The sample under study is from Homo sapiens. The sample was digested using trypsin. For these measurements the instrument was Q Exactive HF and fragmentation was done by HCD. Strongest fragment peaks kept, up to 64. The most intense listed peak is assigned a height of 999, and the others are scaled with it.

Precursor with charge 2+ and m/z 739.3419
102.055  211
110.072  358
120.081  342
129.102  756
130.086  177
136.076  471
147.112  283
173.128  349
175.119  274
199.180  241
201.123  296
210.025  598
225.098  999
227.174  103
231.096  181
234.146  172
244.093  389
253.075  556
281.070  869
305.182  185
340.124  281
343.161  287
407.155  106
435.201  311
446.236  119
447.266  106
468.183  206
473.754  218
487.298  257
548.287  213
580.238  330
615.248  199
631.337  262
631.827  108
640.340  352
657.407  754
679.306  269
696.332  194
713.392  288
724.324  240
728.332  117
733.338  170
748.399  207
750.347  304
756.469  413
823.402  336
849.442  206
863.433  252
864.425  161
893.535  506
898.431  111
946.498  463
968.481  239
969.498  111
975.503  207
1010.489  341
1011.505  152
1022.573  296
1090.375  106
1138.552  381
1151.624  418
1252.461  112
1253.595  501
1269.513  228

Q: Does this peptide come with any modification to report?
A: Modified: yes (carbamidomethylation on C10).

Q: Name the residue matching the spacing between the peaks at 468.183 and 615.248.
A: They sit 147.065 apart, and that matches phenylalanine (F) (residue mass 147.068).

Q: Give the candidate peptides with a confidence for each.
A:
- SHDGAFLAVC[Carbamidomethyl]DASK | high, 99%

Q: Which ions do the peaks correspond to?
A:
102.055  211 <?>
110.072  358 <Imm-H>
120.081  342 <Imm-F>
129.102  756 <y1-H2O>
130.086  177 <y1-NH3>
136.076  471 <?>
147.112  283 <y1>
173.128  349 <?>
175.119  274 <?>
199.180  241 <?>
201.123  296 <?>
210.025  598 <?>
225.098  999 <b2>
227.174  103 <?>
231.096  181 <?>
234.146  172 <y2>
244.093  389 <DGA internal>
253.075  556 <?>
281.070  869 <?>
305.182  185 <y3>
340.124  281 <b3>
343.161  287 <?>
407.155  106 <?>
435.201  311 <?>
446.236  119 <?>
447.266  106 <?>
468.183  206 <b5>
473.754  218 <?>
487.298  257 <?>
548.287  213 <?>
580.238  330 <y5>
615.248  199 <b6>
631.337  262 <?>
631.827  108 <?>
640.340  352 <?>
657.407  754 <?>
679.306  269 <y6>
696.332  194 <?>
713.392  288 <?>
724.324  240 <?>
728.332  117 <b7>
733.338  170 <?>
748.399  207 <?>
750.347  304 <y7>
756.469  413 <?>
823.402  336 <?>
849.442  206 <?>
863.433  252 <y8>
864.425  161 <?>
893.535  506 <?>
898.431  111 <b9>
946.498  463 <?>
968.481  239 <?>
969.498  111 <?>
975.503  207 <?>
1010.489  341 <y9>
1011.505  152 <?>
1022.573  296 <?>
1090.375  106 <?>
1138.552  381 <y11>
1151.624  418 <?>
1252.461  112 <?>
1253.595  501 <y12>
1269.513  228 <?>

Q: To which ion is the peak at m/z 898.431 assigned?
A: That's b9 at m/z 898.431, in other words the first 9 residues (SHDGAFLAV), charge 1+.

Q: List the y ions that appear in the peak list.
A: y1, y2, y3, y5, y6, y7, y8, y9, y11 and y12.

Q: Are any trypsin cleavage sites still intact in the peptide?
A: Count: 0.